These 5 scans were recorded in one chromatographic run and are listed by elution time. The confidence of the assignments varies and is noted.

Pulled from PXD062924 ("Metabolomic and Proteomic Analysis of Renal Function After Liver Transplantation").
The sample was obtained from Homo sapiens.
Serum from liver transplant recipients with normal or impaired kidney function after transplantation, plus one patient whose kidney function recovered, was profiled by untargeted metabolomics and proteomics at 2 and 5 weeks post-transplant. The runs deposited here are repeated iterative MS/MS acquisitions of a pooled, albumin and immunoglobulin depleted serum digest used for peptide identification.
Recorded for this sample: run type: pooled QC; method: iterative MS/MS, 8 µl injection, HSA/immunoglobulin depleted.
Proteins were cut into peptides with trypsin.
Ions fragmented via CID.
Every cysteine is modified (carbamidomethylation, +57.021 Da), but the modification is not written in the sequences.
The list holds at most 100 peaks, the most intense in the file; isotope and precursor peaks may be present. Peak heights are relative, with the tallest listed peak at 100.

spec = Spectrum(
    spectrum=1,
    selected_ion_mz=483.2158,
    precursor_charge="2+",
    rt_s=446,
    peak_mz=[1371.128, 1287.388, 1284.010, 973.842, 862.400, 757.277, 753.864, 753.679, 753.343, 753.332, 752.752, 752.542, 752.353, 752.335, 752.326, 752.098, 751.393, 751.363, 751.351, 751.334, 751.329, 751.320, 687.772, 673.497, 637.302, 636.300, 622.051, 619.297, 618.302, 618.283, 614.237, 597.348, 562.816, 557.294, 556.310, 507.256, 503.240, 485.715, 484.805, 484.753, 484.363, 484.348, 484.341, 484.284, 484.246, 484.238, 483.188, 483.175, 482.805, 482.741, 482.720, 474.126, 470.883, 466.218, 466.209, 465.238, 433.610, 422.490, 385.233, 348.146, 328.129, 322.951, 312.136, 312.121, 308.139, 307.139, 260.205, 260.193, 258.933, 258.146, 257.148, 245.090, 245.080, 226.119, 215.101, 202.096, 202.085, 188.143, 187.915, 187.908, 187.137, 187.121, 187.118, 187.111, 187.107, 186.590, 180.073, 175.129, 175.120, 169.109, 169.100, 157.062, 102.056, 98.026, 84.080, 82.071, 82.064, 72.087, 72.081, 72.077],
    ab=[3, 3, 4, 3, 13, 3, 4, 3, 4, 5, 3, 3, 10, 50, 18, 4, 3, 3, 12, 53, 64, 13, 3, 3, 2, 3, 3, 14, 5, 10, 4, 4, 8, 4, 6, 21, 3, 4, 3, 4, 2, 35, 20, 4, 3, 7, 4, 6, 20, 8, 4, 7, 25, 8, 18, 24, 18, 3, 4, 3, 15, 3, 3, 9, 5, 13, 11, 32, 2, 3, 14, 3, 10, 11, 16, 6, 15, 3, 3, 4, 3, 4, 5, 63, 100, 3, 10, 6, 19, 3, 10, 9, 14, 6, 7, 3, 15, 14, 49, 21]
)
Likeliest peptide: DVDECSLK
Estimated probability: 0.90
Explained intensity: 27%; Bonds covered: 4 of 7; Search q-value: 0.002; Residues whose order the peaks leave open: D1-V2, C5-S6, L7-K8
Interpreted peaks: 72.081 is imm(V); 84.080 is imm(K-NH3); 187.107 is a2; 215.101 is b2; 260.193 is y2; 312.121 is b3-H2O; 507.256 is y4; 618.283 is y5-H2O; 636.300 is y5; 751.329 is y6

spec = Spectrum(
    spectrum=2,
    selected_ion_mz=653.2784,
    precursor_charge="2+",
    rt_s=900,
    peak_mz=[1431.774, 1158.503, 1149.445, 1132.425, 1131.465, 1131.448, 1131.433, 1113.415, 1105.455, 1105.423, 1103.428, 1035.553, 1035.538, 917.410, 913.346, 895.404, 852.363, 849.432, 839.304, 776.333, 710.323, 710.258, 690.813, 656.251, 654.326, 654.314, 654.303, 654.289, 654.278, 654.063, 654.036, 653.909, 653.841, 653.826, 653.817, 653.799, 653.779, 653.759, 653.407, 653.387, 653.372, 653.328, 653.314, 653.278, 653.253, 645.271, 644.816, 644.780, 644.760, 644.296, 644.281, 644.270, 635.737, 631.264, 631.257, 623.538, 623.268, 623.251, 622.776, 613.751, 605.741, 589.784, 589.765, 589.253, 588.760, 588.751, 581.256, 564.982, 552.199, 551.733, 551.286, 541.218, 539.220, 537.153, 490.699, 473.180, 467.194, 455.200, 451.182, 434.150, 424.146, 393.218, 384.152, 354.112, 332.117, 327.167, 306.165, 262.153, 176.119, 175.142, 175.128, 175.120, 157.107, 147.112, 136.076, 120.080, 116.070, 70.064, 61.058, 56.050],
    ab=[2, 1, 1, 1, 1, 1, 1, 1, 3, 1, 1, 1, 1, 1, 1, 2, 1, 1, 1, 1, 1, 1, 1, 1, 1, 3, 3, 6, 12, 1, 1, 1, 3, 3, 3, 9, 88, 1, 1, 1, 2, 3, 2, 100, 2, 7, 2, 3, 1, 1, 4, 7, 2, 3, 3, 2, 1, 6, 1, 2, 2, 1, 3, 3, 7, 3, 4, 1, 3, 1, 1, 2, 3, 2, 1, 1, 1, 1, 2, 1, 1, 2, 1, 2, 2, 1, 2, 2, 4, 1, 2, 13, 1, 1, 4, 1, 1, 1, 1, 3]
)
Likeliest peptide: unassigned

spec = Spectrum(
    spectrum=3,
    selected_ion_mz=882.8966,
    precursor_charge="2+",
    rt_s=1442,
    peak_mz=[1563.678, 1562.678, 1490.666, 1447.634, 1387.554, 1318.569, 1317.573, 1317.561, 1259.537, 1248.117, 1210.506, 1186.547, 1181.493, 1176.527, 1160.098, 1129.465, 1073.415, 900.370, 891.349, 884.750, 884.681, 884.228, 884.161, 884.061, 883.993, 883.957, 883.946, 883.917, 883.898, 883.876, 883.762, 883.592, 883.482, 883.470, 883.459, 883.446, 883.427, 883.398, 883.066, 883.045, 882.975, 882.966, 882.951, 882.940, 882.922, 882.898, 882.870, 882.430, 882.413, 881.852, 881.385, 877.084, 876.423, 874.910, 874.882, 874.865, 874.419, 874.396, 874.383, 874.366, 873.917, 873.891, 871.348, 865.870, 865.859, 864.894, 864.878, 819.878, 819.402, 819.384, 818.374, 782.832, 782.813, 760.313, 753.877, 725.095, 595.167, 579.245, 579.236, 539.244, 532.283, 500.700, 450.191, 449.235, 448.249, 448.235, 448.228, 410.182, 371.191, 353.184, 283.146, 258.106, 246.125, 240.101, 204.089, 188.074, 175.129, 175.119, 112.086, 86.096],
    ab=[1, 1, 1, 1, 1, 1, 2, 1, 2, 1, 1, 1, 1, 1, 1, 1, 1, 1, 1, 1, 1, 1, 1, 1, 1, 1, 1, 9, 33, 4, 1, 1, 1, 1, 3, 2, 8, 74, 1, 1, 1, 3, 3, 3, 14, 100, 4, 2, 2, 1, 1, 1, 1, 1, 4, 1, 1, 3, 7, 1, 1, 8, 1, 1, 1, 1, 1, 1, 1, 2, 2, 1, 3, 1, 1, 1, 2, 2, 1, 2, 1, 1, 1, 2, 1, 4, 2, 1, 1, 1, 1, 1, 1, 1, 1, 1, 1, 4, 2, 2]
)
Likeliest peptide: EQLGEFYEALDCLR + a sodium ion in place of a proton (+21.982 Da) (site open)
Estimated probability: 0.90
Interpreted peaks: 86.096 is imm(L/I); 112.086 is imm(R-NH3); 175.119 is y1; 240.101 is b2-H2O; 258.106 is b2; 353.184 is b3-H2O; 371.191 is b3; 448.235 is y3; 449.235 is y3 isotope; 450.191 is int. QLGE(na); 579.236 is b5; 818.374 is y13²⁺; 871.348 is b7-H2O; 873.891 is p-H2O²⁺; 874.366 is p-NH3²⁺; 876.423 is y7; 882.898 is p²⁺; 1186.547 is y9; 1317.561 is b11; 1490.666 is y12-NH3

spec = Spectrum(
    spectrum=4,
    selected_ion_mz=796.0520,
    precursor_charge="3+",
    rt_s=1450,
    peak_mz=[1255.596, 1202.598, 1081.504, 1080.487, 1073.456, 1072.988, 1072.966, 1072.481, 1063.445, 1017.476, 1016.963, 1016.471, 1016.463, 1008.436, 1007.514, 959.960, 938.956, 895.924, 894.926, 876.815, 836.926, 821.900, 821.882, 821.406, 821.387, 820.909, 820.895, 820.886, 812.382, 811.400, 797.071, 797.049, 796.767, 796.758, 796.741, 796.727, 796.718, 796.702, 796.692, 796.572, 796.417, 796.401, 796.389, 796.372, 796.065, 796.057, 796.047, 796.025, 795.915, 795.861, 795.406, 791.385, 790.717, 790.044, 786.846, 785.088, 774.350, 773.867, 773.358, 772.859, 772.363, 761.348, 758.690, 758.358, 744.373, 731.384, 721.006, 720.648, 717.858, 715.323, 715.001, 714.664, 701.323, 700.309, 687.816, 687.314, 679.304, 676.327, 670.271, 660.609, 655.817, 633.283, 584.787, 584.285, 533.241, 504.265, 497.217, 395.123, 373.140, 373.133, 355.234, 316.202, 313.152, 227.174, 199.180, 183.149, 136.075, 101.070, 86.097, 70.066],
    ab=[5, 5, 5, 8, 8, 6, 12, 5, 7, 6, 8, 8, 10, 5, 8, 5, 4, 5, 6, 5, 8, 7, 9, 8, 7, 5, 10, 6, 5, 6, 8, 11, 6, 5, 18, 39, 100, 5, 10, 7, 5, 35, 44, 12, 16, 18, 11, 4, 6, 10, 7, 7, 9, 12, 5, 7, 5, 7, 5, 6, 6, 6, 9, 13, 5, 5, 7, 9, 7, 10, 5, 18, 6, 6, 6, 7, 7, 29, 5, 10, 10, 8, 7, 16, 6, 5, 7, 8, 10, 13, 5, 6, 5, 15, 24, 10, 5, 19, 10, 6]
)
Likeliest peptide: LLQDEFPGIPSPLDAAVECHR with a sodium ion in place of a proton (+21.982 Da); the site is not settled
Estimated probability: 0.90
Interpreted peaks: 70.066 is imm(P); 86.097 is imm(L/I); 101.070 is imm(Q); 199.180 is a2; 227.174 is b2; 355.234 is b3; 373.133 is int. QDE; 687.314 is y12²⁺; 687.816 is y12²⁺ isotope; 700.309 is y5; 758.358 is y20³⁺; 758.690 is y20³⁺ isotope; 772.363 is y14²⁺; 772.859 is y14²⁺ isotope; 773.358 is y14²⁺ 2nd isotope; 773.867 is y14²⁺ 3rd isotope; 790.044 is p-H2O³⁺; 796.047 is p³⁺; 812.382 is y15-NH3²⁺; 820.895 is y15²⁺; 1016.463 is y18²⁺; 1016.963 is y18²⁺ isotope; 1080.487 is y19²⁺

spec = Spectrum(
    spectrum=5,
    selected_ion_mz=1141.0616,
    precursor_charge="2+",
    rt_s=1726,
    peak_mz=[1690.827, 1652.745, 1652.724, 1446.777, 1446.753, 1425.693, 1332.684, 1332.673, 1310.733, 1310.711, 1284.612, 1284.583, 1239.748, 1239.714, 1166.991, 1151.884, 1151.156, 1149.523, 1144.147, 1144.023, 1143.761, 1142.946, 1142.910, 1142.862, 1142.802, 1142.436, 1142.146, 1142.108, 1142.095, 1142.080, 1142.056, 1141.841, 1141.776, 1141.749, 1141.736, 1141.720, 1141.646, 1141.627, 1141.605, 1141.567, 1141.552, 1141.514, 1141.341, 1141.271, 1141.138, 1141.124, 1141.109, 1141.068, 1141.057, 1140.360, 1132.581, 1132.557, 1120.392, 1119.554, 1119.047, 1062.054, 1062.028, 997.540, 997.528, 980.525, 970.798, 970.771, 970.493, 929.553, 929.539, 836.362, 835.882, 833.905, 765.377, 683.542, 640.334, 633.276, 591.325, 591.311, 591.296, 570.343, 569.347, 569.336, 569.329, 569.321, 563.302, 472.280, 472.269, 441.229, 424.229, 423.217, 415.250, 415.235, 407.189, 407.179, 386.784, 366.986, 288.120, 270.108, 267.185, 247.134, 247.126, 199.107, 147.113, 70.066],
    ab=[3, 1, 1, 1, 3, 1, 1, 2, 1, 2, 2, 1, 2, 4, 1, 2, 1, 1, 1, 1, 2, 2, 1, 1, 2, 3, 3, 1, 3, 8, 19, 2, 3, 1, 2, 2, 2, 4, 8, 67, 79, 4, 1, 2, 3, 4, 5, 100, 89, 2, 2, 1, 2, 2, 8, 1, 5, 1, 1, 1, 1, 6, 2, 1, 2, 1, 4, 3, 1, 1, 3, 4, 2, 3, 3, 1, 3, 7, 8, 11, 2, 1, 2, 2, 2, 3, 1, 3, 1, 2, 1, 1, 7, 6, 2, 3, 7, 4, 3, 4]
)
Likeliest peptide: unidentified